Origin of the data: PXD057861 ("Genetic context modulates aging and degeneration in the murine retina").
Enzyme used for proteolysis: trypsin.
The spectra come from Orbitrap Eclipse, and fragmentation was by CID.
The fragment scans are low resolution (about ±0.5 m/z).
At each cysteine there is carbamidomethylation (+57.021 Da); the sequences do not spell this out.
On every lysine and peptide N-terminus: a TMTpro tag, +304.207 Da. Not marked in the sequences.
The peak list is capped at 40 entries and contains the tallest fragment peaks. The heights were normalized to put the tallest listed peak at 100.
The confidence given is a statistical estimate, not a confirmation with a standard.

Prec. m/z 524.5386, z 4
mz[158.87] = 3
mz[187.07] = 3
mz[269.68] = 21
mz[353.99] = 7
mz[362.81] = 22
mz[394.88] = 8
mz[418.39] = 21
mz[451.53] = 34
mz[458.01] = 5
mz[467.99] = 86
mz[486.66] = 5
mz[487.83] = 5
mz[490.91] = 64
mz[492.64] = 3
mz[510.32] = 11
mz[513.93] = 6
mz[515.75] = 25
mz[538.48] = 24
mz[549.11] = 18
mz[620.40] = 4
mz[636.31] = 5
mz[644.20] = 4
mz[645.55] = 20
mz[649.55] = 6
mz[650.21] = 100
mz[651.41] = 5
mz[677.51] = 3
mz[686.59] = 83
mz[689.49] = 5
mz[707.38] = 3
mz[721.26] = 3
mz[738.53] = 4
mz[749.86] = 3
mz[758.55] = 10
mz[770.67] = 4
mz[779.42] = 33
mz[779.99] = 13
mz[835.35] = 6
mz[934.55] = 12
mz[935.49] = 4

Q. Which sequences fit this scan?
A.
* SIDSVEDHLAWSK (prob. 0.99)

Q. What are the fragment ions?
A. 467.99 b6++ | 686.59 b10++ | 451.53 y1 | 779.42 b11++ | 538.48 y2 | 362.81 y3++ | 269.68 y2++ | 645.55 y8++ | 689.49 b4-H2O | 636.31 y8-H2O++ | 620.40 b3 | 738.53 y10++ | 677.51 b10-H2O++

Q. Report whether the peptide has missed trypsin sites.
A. No.

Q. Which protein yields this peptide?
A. Peroxiredoxin-6 (Prdx6, O08709), residues 72 to 84.

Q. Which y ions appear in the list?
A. y1, y2, y3, y8 and y10.

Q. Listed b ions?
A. b3, b6, b10 and b11.